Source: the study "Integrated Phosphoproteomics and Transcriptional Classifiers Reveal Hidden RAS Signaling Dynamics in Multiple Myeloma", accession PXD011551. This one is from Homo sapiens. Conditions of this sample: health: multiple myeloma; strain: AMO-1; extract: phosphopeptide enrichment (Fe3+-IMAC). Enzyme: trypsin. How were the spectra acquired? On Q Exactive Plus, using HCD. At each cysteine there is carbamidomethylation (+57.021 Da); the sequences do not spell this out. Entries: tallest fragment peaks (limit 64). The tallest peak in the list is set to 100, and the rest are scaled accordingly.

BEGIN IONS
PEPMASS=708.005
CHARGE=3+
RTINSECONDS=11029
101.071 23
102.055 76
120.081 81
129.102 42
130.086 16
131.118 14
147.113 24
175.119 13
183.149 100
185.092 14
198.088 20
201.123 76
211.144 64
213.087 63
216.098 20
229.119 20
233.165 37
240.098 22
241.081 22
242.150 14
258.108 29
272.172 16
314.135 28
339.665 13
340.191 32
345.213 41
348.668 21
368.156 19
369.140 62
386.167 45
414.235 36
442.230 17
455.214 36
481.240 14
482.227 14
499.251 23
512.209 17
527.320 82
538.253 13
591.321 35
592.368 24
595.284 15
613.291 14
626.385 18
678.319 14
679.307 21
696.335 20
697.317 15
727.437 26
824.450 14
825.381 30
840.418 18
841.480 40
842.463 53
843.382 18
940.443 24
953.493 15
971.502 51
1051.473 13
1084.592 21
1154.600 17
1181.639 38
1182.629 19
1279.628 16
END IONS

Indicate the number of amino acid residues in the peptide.
The peptide is 18 residues long.

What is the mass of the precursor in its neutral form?
Subtract 1.00728 from the m/z and multiply the result by 3: 2120.993 Da.

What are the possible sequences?
1) QEQINTEPLEDTVLS[Phospho]PTK [0.99]

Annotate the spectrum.
a1+ 101.071 | imm. E 102.055 | y1-H2O+ 129.102 | y1-NH3+ 130.086 | y1+ 147.113 | int(PL-CO) 183.149 | int(NT-H2O) 198.088 | int(TV) 201.123 | int(PL) 211.144 | int(NT) 216.098 | b2-H2O+ 240.098 | b2-NH3+ 241.081 | int(QI) 242.150 | b2+ 258.108 | y3+ 345.213 | b3-H2O+ 368.156 | b3-NH3+ 369.140 | b3+ 386.167 | y4-H3PO4+ 414.235 | int(PLED) 455.214 | b4-H2O+ 481.240 | b4-NH3+ 482.227 | b4+ 499.251 | y4+ 512.209 | y5-H3PO4+ 527.320 | y11-H3PO4++ 591.321 | b5-H2O+ 595.284 | b5+ 613.291 | y6-H3PO4+ 626.385 | b6-H2O+ 696.335 | b6-NH3+ 697.317 | y7-H3PO4+ 727.437 | b7-H2O+ 825.381 | y8-H3PO4+ 842.463 | b7+ 843.382 | b8+ 940.443 | y9-H3PO4+ 971.502 | y9-H2O+ 1051.473 | y10-H3PO4+ 1084.592 | y11-H3PO4+ 1181.639 | y11+ 1279.628

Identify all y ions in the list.
y1, y3, y4 and y11.